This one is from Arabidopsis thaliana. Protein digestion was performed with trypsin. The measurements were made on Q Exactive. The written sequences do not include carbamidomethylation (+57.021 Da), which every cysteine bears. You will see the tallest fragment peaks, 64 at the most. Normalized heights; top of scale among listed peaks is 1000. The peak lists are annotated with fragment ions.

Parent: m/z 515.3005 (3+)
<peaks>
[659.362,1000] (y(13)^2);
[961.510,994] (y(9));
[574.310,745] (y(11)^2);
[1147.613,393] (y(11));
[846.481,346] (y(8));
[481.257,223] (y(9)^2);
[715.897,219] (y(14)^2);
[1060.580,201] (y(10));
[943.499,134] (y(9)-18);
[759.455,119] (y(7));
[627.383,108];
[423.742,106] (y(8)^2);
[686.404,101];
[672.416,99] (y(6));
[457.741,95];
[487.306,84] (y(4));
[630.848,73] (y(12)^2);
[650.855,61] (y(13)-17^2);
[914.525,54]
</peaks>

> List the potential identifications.
IIGISVDSSGKQALR
Confidence: very strong

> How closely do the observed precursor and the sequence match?
The mass error is +4.3 ppm, as the calculated m/z is 515.2983.